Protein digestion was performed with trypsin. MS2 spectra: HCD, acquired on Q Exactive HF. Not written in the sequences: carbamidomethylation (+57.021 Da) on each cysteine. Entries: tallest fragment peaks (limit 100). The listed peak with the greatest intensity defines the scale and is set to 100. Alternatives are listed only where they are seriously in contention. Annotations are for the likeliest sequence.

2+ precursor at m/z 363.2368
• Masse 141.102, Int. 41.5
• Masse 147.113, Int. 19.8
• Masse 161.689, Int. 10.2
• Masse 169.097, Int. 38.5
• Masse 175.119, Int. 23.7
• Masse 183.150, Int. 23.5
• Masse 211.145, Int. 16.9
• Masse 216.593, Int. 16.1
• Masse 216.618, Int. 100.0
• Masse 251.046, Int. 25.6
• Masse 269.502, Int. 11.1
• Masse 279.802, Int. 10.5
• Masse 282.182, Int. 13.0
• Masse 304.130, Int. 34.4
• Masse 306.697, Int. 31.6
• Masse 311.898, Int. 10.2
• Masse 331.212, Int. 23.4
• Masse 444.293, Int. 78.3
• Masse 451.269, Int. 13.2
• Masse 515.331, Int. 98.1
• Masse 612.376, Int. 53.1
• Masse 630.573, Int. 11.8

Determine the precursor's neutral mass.
Evaluating 2 × (m/z − 1.00728) gives 724.459 Da.

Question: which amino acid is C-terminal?
R = arginine.

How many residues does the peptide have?
Its length is 7 residues.

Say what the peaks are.
141.10: int. PA-CO | 169.10: int. PA | 175.12: y1+ | 183.15: a2+ | 211.15: b2+ | 282.18: b3+ | 306.70: y6++ | 331.21: y3+ | 444.29: y4+ | 515.33: y5+

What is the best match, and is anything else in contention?
LPALVGR - confident

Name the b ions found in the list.
b2 and b3.

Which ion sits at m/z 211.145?
Assignment for m/z 211.145: b2+, i.e. the first 2 residues (LP), charge 1+.